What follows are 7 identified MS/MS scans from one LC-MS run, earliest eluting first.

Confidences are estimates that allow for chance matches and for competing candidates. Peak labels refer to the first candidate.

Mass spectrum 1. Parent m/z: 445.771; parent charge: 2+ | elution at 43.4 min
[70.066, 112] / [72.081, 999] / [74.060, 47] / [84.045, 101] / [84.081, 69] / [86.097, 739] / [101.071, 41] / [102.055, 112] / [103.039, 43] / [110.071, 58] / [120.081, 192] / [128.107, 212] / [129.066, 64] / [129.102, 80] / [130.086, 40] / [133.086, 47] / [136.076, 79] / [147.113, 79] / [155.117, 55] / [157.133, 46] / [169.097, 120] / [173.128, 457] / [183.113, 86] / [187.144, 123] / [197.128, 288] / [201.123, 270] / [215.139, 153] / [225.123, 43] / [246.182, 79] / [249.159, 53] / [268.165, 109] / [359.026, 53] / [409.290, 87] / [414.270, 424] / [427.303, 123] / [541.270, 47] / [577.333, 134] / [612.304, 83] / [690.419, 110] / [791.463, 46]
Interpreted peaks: 147.113: y1 | 246.182: y2 | 414.270: y4 | 577.333: y5 | 690.419: y6 | 791.463: y7 | 201.123: b2 | 129.102: y1-H2O | 130.086: y1-NH3 | 183.113: b2-H2O | 173.128: a2 | 169.097: int. PA | 187.144: int. TL-CO | 197.128: int. TL-H2O | 215.139: int. TL | 268.165: int. PAV | 70.066: Imm-P | 72.081: Imm-V | 74.060: Imm-T | 84.081: Imm-K-NH3 | 86.097: Imm-L/I | 136.076: Imm-Y
Leading candidate: VTLYPAVK [confident, 99%]

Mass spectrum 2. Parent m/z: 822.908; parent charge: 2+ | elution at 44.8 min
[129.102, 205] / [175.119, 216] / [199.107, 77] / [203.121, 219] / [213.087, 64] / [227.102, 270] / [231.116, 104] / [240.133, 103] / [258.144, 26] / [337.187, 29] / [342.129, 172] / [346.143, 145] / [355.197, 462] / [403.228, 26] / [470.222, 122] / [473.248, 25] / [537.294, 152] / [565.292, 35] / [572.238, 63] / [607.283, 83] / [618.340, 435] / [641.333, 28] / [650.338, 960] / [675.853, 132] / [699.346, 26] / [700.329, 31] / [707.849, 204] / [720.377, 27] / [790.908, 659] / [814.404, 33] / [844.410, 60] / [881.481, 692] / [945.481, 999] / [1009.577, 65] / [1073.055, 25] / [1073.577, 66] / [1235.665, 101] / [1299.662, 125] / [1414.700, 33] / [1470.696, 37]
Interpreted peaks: 175.119: y1 | 403.228: y3 | 607.283: y5 | 720.377: y6 | 945.481: y8 | 473.248: y8(2+) | 1073.577: y9 | 537.294: y9(2+) | 1299.662: y11 | 650.338: y11(2+) | 1414.700: y12 | 707.849: y12(2+) | 231.116: b2 | 346.143: b3 | 572.238: b5 | 700.329: b6 | 1470.696: b13 | 881.481: y8-CH4SO | 1009.577: y9-CH4SO | 1235.665: y11-CH4SO | 618.340: y11-CH4SO(2+) | 641.333: y11-H2O(2+) | 675.853: y12-CH4SO(2+) | 699.346: y12-NH3(2+) | 203.121: a2 | 790.908: parent-CH4SO(2+) | 199.107: int. PE-CO | 213.087: int. DP | 227.102: int. PE | 240.133: int. EK-H2O | 258.144: int. EK | 337.187: int. PEK-H2O | 342.129: int. DPE | 355.197: int. PEK | 470.222: int. DPEK
Leading candidate: MVDPEKPQLGM[+15.9949]IDR [confident, 99%]

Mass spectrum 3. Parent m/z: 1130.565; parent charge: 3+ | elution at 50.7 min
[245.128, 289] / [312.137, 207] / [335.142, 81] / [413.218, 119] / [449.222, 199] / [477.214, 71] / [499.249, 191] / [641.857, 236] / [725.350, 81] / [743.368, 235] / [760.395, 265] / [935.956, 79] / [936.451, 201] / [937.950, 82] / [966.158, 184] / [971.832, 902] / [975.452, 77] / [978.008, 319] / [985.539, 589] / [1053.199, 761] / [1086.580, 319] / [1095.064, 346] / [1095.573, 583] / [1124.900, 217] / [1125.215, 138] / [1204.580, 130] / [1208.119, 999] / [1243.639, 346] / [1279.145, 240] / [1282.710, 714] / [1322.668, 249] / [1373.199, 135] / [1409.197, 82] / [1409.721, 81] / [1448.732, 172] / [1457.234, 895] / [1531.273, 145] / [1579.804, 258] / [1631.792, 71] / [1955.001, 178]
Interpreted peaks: 760.395: y7 | 985.539: y9 | 1086.580: y10 | 1282.710: y12 | 641.857: y12(2+) | 1955.001: y19 | 978.008: y19(2+) | 1095.064: y21(2+) | 1208.119: y23(2+) | 1243.639: y24(2+) | 1279.145: y25(2+) | 1322.668: y26(2+) | 1373.199: y27(2+) | 1457.234: y29(2+) | 1053.199: y31(3+) | 477.214: b4 | 975.452: b10 | 743.368: y7-NH3 | 1448.732: y29-NH3(2+) | 312.137: b3-H2O | 449.222: a4 | 1124.900: parent-NH3(3+) | 245.128: int. PF | 413.218: int. PFPA | 499.249: int. PATSAA | 1095.573: y21(2+)+i
Leading candidate: MTPFPATSAAPEPHPSTSTAQPVTPKPTSQATR [probable, 90%]

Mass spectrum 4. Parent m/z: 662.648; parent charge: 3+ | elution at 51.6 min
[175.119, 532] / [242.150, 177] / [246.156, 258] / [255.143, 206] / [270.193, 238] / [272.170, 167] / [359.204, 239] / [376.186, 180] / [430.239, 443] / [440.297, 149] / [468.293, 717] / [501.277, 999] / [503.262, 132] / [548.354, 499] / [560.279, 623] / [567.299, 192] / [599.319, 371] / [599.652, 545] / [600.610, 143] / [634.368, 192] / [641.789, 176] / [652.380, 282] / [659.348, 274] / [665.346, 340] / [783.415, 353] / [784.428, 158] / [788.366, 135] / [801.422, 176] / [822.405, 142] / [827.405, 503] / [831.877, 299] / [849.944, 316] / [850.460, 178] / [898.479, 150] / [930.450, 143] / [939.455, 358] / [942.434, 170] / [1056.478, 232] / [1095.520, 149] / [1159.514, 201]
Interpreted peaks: 175.119: y1 | 272.170: y2 | 359.204: y3 | 430.239: y4 | 501.277: y5 | 827.405: y7 | 942.434: y8 | 1056.478: y9 | 270.193: b2 | 468.293: b4 | 652.380: b6 | 783.415: b7 | 930.450: b8 | 1159.514: b10 | 255.143: y2-NH3 | 634.368: b6-H2O | 1095.520: b10-CH4SO | 440.297: a4
Leading candidate: RLPTPSMM[+15.9949]NDYYAASPR [confident, 98%]

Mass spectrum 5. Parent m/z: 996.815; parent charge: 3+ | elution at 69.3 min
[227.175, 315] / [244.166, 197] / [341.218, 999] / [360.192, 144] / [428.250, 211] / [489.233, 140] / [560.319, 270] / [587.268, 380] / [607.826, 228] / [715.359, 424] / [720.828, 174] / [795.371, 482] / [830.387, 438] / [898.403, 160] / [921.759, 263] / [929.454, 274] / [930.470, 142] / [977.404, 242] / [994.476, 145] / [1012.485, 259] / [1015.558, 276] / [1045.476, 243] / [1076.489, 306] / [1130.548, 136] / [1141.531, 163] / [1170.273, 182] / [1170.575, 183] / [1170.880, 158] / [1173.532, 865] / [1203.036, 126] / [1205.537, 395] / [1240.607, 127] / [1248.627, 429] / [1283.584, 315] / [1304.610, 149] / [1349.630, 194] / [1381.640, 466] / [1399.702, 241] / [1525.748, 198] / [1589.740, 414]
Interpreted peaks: 244.166: y2 | 341.218: y3 | 428.250: y4 | 715.359: y7 | 830.387: y8 | 929.454: y9 | 1076.489: y10 | 1205.537: y11 | 1304.610: y12 | 1589.740: y15 | 795.371: y15(2+) | 1283.584: y23(2+) | 1381.640: y25(2+) | 227.175: b2 | 1399.702: b12 | 1141.531: y11-CH4SO | 1240.607: y12-CH4SO | 1349.630: y25-CH4SO(2+) | 360.192: int. PVY | 489.233: int. PVYE
Leading candidate: ILPVYEQGSHFQPSTVEM[+15.9949]VDGETSPPK [probable, 90%]

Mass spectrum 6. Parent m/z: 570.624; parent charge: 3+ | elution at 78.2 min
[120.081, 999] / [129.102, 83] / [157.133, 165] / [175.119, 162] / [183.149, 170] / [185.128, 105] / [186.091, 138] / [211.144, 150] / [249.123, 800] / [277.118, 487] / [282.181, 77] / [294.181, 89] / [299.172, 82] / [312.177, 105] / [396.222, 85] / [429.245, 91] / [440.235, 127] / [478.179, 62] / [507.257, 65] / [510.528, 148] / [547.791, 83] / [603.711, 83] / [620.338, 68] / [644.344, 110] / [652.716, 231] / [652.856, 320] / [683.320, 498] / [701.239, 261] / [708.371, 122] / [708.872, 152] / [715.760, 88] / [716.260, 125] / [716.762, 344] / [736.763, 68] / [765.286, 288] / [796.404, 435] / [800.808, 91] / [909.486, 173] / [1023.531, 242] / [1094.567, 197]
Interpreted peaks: 175.119: y1 | 312.177: y2 | 440.235: y3 | 683.320: y5 | 796.404: y6 | 909.486: y7 | 1023.531: y8 | 1094.567: y9 | 547.791: y9(2+) | 652.856: y11(2+) | 277.118: b2 | 644.344: y11-NH3(2+) | 708.371: y12-H2O(2+) | 249.123: a2 | 157.133: int. LA-CO | 183.149: int. PL-CO | 185.128: int. LA | 211.144: int. PL | 282.181: int. PLA | 299.172: int. LAN | 396.222: int. PLAN | 120.081: Imm-F | 708.872: y12-H2O(2+)+i
Leading candidate: FEEPLANLLNEQHR [confident, 99%]

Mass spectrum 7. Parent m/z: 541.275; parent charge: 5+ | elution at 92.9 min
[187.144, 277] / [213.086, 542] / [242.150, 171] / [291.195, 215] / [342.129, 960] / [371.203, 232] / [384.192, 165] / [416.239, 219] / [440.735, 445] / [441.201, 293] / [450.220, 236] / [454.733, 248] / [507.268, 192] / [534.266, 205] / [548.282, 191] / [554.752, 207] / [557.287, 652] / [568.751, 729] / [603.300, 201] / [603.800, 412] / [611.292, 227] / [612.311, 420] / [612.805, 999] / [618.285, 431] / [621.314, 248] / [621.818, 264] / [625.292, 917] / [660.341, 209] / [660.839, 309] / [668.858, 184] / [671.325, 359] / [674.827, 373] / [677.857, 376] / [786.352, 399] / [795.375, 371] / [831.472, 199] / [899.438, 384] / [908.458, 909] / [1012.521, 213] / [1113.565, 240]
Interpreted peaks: 371.203: y3 | 534.266: y4 | 671.325: y5 | 786.352: y6 | 899.438: y7 | 450.220: y7(2+) | 1012.521: y8 | 1113.565: y9 | 557.287: y9(2+) | 621.314: y10(2+) | 677.857: y11(2+) | 795.375: b7 | 908.458: b8 | 454.733: b8(2+) | 625.292: b11(2+) | 674.827: b12(2+) | 548.282: y9-H2O(2+) | 612.311: y10-H2O(2+) | 612.805: y10-NH3(2+) | 668.858: y11-H2O(2+) | 213.086: int. PD | 242.150: int. LQ | 342.129: int. PDE | 441.201: int. PDEV | 621.818: y10(2+)+i
Leading candidate: SNHDKNVIPDEVLQTLLDHYSHK [confident, 99%]

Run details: Species of origin: Homo sapiens. Recorded for this sample: method: label-free. Proteins were cut into peptides with trypsin. Which fragmentation method? HCD.